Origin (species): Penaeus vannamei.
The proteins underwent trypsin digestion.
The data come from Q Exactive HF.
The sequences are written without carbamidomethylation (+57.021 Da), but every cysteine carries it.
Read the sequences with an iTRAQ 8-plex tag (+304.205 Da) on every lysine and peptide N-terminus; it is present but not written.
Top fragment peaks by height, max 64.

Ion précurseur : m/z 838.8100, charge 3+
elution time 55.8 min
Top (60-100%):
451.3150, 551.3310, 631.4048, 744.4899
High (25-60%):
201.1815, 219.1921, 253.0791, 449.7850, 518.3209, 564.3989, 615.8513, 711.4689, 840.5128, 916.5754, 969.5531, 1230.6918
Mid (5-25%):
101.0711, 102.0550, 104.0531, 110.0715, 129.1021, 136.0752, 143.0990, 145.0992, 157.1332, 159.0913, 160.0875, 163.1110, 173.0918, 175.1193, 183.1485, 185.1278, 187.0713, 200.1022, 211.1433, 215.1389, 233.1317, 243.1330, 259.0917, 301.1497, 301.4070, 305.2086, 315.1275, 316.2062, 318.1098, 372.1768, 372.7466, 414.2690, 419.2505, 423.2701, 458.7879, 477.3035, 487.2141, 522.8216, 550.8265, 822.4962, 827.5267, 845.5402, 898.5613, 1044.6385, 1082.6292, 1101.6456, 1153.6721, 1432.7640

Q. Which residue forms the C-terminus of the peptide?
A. Lysine, written K.

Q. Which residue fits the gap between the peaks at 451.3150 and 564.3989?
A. With a residue mass of 113.0841, leucine or isoleucine (L/I) matches the gap of 113.0839.

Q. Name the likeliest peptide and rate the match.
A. NVIITAQGEMALEEFLK
Posterior probability: 99%

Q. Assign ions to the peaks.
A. 451.3150 -> y1 +K, 564.3989 -> y2 +L, 711.4689 -> y3 +F, 840.5128 -> y4 +E, 969.5531 -> y5 +E, 1082.6292 -> y6 +L, 1153.6721 -> y7 +A, 419.2505 -> b1 +N, 518.3209 -> b2 +V, 631.4048 -> b3 +I, 744.4899 -> b4 +I, 845.5402 -> b5 +T, 916.5754 -> b6 +A, 1044.6385 -> b7 +Q, 1101.6456 -> b8 +G, 1230.6918 -> b9 +E, 1432.7640 -> b11 +MA, 822.4962 -> y4-H2O, 827.5267 -> b5-H2O, 898.5613 -> b6-H2O, 157.1332 -> internal AL-CO, 173.0918 -> internal TA, 185.1278 -> internal AL, 187.0713 -> internal GE, 200.1022 -> internal AQ, 215.1389 -> internal IT, 243.1330 -> internal LE, 259.0917 -> internal EE, 301.1497 -> internal TAQ, 315.1275 -> internal QGE, 318.1098 -> internal GEM, 372.1768 -> internal LEE, 101.0711 -> imm(Q), 102.0550 -> imm(E), 104.0531 -> imm(M), 305.2086 -> intact tag

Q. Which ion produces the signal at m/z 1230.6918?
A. For m/z 1230.6918, the assignment is b9: the first 9 residues (NVIITAQGE), charge 1+.

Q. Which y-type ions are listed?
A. y1, y2, y3, y4, y5, y6 and y7.

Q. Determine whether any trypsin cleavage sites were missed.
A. None present.